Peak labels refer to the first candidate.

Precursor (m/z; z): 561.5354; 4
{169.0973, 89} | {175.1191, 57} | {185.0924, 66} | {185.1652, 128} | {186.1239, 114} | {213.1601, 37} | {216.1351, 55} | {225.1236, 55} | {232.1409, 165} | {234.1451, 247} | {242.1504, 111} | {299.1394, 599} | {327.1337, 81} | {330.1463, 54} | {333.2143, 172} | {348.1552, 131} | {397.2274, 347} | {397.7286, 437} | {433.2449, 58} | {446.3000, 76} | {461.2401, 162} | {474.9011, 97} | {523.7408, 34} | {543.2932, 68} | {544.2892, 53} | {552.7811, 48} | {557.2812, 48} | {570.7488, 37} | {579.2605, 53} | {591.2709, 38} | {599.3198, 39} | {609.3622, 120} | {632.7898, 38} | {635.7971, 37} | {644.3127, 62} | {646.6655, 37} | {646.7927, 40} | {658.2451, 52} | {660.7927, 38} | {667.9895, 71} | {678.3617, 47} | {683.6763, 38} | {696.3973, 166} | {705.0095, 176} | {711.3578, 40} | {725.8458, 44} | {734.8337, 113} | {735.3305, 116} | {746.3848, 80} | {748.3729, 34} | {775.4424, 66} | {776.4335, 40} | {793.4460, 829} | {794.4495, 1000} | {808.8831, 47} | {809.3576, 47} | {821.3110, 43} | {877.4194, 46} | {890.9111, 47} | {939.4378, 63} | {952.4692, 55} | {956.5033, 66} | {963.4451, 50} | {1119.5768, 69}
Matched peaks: 234.1451 = y2 +SK, 333.2143 = y3 +V, 446.3000 = y4 +I, 609.3622 = y5 +Y, 696.3973 = y6 +S, 793.4460 = y7 +P, 397.2274 = y7²⁺, 956.5033 = y8 +Y, 1119.5768 = y9 +Y, 242.1504 = b2 +LQ, 939.4378 = b8, 644.3127 = b10²⁺ +K[Carbamidomethyl]Y, 725.8458 = b11²⁺ +Y, 216.1351 = y2-H2O, 775.4424 = y7-H2O, 225.1236 = b2-NH3, 635.7971 = b10-NH3²⁺, 808.8831 = b13-H2O²⁺, 890.9111 = b14-NH3²⁺, 557.2812 = precursor-NH3⁴⁺, 330.1463 = int(YPS-H2O), 348.1552 = int(YPS), 461.2401 = int(PSYI)
Candidate sequences: {"LQM[Oxidation]DHQAVK[Carbamidomethyl]YYPSYIVSK": "75%", "LQM[Oxidation]DH[Carbamidomethyl]QAVKYYPSYIVSK": "5%"}
Taxon: Saccharomyces cerevisiae
Measured neutral mass: 2242.112 Da

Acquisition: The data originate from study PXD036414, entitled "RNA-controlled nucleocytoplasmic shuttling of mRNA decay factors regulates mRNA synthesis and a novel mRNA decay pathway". In terms of species, the sample is from Saccharomyces cerevisiae. Sample conditions: treatment: anti-FLAG pull-down (bait Xrn1-FLAG); extract: SDS-PAGE in-gel tryptic digest. The digestion used trypsin. Fragmentation was carried out by HCD, with Q Exactive as the instrument.